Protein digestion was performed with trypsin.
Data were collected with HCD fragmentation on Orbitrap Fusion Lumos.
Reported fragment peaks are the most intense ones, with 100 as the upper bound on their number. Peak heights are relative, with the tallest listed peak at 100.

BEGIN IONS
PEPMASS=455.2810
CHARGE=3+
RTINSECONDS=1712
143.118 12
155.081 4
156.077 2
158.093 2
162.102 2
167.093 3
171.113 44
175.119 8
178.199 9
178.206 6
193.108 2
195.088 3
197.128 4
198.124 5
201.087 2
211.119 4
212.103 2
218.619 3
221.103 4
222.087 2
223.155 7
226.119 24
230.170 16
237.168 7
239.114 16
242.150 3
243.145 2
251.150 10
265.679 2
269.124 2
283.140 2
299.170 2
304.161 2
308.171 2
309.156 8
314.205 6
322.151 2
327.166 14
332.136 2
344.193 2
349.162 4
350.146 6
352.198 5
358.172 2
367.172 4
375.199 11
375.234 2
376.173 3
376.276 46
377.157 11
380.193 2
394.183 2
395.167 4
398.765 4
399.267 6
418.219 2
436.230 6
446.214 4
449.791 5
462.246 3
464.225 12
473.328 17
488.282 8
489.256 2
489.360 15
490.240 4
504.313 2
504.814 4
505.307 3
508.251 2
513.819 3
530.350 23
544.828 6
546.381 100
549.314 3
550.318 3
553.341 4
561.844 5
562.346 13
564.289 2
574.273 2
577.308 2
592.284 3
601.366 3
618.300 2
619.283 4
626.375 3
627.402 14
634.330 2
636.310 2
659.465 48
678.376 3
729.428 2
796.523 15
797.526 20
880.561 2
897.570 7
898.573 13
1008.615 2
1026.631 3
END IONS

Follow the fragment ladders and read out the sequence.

Precursor at m/z 455.2810 and 3+, hence neutral mass 1362.821 Da.

y ions in order from the C-terminus, measured from water plus a proton (19.018):
y1 376.276: +357.258 = K(+229.16)
y2 489.360: +113.084 = L/I
y3 546.381: +57.021 = G
y4 659.465: +113.084 = L/I
y5 796.523: +137.058 = H
y6 897.570: +101.047 = T
Delta mass, final y ion to intact peptide (MH+): 466.26 = residues not identified by this step

Starting from a proton (1.007), the b series reads from the N-terminus:
b2 171.113: +170.106 = tentatively A + V, or G + L/I, order unknown
b3 242.150: +71.037 = A

Given the precursor mass, the b ion at 242.150 and the y ion at 897.570 break bonds that are 225.12 apart: tentatively P + Q, order unknown

That gives [170.106]A[225.12]THLGLK[TMT6plex]; these steps do not settle the rest. Mass does not tell L from I, so L stands for either.

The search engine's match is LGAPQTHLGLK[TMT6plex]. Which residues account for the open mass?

LG accounts for the 170.106 gap (calc. 170.106).
PQ accounts for the 225.12 gap (calc. 225.111).
Peptide mass: 1362.819 Da (calculated).

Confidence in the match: near certain, 99%
Ions assigned:
143.118  a2
171.113  b2
198.124  int. PQ-CO
211.119  int. TH-CO
221.103  int. TH-H2O
223.155  int. HL-CO
226.119  int. PQ
230.170  cleaved tag
239.114  int. TH
242.150  b3
251.150  int. HL
308.171  int. HLG
309.156  int. PQT-H2O
327.166  int. PQT
349.162  int. QTH-H2O
352.198  int. THL
367.172  int. QTH
376.276  y1
398.765  y5++
464.225  int. PQTH
489.360  y2
504.313  y7-H2O++
546.381  y3
561.844  y8++
577.308  int. PQTHL
634.330  int. PQTHLG
659.465  y4
796.523  y5
897.570  y6